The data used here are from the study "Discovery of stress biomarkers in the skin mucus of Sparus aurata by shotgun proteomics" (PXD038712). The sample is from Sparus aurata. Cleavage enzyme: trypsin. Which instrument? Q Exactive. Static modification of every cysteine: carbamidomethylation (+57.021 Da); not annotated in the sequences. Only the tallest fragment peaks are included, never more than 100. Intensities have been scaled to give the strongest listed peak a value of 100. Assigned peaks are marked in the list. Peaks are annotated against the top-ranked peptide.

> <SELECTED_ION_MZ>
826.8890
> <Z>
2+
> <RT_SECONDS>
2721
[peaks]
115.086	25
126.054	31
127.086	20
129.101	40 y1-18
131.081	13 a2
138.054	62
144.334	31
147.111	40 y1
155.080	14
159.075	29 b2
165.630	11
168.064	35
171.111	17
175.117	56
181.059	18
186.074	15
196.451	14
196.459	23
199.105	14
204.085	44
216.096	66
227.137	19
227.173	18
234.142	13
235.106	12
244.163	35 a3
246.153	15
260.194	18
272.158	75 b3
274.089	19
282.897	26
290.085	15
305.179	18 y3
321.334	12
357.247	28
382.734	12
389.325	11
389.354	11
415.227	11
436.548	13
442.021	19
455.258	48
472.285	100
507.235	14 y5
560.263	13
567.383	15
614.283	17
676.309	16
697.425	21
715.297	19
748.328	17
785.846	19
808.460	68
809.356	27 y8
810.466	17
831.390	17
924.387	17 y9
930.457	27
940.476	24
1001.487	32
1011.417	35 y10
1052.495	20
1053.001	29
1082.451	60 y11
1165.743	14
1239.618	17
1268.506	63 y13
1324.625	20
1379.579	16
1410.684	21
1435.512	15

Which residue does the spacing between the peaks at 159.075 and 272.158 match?
Between the peaks lies a gap of 113.083, matching leucine or isoleucine (L/I), for which the residue mass is 113.084.

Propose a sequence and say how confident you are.
TGLLGEASDSTNSDSAK
How sure: 0.90